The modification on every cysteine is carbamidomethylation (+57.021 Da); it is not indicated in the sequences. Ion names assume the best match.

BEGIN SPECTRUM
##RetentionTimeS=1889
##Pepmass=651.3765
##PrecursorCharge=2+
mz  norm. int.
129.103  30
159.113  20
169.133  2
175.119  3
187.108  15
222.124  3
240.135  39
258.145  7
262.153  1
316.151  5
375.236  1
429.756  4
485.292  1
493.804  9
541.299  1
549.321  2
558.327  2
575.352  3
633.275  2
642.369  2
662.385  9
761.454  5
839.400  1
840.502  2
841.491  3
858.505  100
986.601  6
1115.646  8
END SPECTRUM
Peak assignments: 175.119 [y1 +R] | 262.153 [y2 +S] | 375.236 [y3 +L] | 575.352 [y5 +SI] | 662.385 [y6 +S] | 761.454 [y7 +V] | 858.505 [y8 +P] | 429.756 [y8++] | 986.601 [y9 +K] | 493.804 [y9++] | 1115.646 [y10 +E] | 558.327 [y10++] | 187.108 [b2 +SV] | 316.151 [b3 +E] | 541.299 [b5 +KP] | 840.502 [y8-H2O] | 485.292 [y9-NH3++] | 549.321 [y10-H2O++] | 159.113 [a2] | 642.369 [precursor-H2O++] | 240.135 [internal EK-H2O] | 258.145 [internal EK]
Ranking:
  SVEKPVSSILSR 99%
Modified residues: none
Calculated monoisotopic mass: 1300.7351 Da
Precursor error: +2.6 ppm
Backbone bonds with an ion: 9 of 11
Protein: Ena/VASP-like protein (EVL, Q9UI08)
Position in protein: 331-342
Organism: Homo sapiens

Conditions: Sampled organism(s): Homo sapiens. Fragment ions were generated by HCD.